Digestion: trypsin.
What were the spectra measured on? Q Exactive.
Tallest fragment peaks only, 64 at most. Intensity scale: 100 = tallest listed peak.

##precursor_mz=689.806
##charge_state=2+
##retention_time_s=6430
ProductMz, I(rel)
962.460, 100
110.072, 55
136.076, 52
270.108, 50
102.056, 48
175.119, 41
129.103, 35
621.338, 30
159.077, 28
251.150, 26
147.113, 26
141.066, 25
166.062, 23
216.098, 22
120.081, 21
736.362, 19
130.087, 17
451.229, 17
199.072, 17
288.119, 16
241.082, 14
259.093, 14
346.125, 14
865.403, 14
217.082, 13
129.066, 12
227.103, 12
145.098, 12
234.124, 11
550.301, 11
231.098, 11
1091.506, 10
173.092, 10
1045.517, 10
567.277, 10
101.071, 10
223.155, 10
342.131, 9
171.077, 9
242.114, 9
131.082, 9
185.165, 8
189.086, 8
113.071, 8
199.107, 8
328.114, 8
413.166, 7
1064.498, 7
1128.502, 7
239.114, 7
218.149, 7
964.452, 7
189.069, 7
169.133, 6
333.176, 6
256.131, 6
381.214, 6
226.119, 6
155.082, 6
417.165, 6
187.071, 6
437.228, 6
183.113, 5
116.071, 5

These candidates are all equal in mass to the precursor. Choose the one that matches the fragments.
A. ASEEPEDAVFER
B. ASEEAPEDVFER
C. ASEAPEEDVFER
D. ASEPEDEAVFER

Answer: A
Matches among the b and y ions: 11 for A, 8 for B, 6 for C and 8 for D.

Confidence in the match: 99%
Peak labels: 102.056: immonium E, 120.081: immonium F, 131.082: a2, 141.066: b2-H2O, 159.077: b2, 175.119: y1, 270.108: b3-H2O, 288.119: b3, 328.114: internal-SEE-H2O, 342.131: internal-PED, 346.125: internal-SEE, 413.166: internal-PEDA, 417.165: b4, 451.229: y3, 550.301: y4, 621.338: y5, 736.362: y6, 865.403: y7, 962.460: y8, 1091.506: y9